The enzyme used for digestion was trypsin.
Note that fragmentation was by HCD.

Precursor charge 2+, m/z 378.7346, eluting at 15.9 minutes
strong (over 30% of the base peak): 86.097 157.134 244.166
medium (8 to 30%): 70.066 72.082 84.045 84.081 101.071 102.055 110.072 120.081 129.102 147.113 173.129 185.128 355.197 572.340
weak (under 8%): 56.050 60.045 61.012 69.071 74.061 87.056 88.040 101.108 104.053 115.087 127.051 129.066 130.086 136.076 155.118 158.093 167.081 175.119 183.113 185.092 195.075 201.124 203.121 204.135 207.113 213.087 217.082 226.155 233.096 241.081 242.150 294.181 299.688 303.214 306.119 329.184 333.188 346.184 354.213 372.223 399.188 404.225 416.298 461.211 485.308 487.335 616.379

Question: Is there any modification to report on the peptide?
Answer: No modification to report.

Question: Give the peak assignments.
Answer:
147.113 y1 +K
244.166 y2 +P
372.223 y3 +Q
485.308 y4 +I
572.340 y5 +S
185.128 b2 +AI
129.102 y1-H2O
130.086 y1-NH3
226.155 y2-H2O
354.213 y3-H2O
355.197 y3-NH3
157.134 a2
173.129 int(IS-CO)
183.113 int(IS-H2O)
201.124 int(IS)
242.150 int(IQ)
329.184 int(SIQ)
60.045 imm(S)
70.066 imm(P)
84.045 imm(Q-NH3)
84.081 imm(K-NH3)
86.097 imm(L/I)
101.071 imm(Q)
101.108 imm(K)

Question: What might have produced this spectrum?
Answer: {"AISIQPK": "98%"}